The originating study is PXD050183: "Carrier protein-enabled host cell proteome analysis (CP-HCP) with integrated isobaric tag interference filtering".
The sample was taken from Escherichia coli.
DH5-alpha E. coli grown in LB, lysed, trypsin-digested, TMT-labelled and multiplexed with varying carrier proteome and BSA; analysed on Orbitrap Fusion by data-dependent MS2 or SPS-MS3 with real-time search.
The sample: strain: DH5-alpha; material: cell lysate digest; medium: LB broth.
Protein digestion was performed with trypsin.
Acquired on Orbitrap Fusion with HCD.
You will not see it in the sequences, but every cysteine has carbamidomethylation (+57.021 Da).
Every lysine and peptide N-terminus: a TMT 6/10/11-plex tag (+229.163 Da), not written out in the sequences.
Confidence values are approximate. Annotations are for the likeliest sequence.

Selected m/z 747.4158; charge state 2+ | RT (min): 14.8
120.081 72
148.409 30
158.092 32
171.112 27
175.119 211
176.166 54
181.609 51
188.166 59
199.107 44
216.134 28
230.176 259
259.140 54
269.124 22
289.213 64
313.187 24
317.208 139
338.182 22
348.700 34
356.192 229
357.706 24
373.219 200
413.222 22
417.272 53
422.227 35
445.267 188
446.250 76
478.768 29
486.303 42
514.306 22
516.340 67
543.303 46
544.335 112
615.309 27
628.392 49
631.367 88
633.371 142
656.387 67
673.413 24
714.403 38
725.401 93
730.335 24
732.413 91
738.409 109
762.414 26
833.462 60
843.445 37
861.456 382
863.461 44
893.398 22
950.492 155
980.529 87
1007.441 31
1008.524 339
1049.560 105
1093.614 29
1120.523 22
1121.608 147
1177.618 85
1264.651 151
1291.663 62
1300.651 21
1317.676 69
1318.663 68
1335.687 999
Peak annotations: 175.119 is y1; 373.219 is y3; 486.303 is y4; 633.371 is y5; 762.414 is y6; 863.461 is y7; 950.492 is y8; 1049.560 is y9; 1177.618 is y10; 544.335 is b3; 631.367 is b4; 732.413 is b5; 861.456 is b6; 1008.524 is b7; 1121.608 is b8; 158.092 is y1-NH3; 259.140 is y2-NH3; 356.192 is y3-NH3; 714.403 is b5-H2O; 843.445 is b6-H2O; 516.340 is a3; 980.529 is a7; 1093.614 is a8; 738.409 is parent-H2O(2+); 171.112 is internal PT-CO; 199.107 is internal PT; 120.081 is imm. F
Match: SQVSTEFIPTR
Match confidence: 0.99
Modified residues: only the fixed ones
Calculated mass: 1492.8088 Da
Mass error: +5.5 ppm
Explained intensity: 49%
Precursor neutral mass: 1492.817 Da
Stretches of unproven order: P9-T10